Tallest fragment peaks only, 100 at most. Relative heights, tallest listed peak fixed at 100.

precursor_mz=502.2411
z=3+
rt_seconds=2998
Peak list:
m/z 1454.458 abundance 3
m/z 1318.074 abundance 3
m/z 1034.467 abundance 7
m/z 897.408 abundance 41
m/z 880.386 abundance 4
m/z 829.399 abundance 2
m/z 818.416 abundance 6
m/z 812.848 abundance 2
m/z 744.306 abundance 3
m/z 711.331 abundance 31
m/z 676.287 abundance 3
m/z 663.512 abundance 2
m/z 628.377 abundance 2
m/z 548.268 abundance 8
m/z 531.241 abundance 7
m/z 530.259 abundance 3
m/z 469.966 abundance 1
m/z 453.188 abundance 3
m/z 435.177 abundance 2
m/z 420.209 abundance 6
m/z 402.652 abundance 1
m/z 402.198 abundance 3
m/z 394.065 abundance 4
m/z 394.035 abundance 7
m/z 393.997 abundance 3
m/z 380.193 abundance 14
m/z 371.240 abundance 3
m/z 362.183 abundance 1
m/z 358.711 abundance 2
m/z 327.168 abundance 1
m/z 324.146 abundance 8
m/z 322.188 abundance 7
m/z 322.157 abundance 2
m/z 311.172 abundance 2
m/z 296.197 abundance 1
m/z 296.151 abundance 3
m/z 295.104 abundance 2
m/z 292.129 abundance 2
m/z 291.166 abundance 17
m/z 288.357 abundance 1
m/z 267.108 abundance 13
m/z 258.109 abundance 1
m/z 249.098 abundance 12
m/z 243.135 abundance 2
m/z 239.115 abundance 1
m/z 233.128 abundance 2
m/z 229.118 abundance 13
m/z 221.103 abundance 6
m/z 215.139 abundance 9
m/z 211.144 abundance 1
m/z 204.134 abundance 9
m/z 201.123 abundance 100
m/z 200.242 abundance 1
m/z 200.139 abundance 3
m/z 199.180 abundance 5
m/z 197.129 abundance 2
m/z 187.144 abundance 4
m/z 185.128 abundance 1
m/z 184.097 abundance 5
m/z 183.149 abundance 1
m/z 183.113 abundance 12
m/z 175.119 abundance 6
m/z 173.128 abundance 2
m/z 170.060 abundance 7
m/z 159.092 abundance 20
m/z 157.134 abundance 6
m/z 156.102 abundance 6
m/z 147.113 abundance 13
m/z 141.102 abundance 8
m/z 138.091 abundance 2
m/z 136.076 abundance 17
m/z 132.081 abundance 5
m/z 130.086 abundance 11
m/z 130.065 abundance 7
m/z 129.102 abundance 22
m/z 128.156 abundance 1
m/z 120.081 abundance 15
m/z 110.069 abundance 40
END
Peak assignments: 110.069: Imm-H, 129.102: y1-H2O, 130.086: y1-NH3, 136.076: Imm-Y, 147.113: y1, 159.092: Imm-W, 201.123: a2, 204.134: y2, 215.139: int IE-CO, 229.118: b2, 239.115: int EH-CO, 243.135: int IE, 249.098: int EH-H2O, 258.109: int QE, 267.108: int EH, 291.166: y3, 292.129: int YQ, 296.151: int HW-CO, 324.146: int HW, 362.183: int IEH-H2O, 380.193: int IEH, 402.198: y4-H2O, 420.209: y4, 435.177: int EHW-H2O, 453.188: int EHW, 530.259: y5-H2O, 531.241: y5-NH3, 548.268: y5, 711.331: y6, 880.386: y7-NH3, 897.408: y7, 1034.467: y8
Likeliest peptide: DLIEHWYQESGK (99%)
Chemical formula: C68H97N17O22
Mass error: +1.4 ppm
Explained intensity: 72%
Backbone bonds with an ion: 9 of 11
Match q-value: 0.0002
Observed mass: 1503.701 Da
Order not shown by the fragments: D1-L2, I3-E4

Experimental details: The sample originates from Schistosoma mansoni. Sample conditions: material: esophageal fragment; time: adult, 45 days after mouse infection. Digestion: trypsin.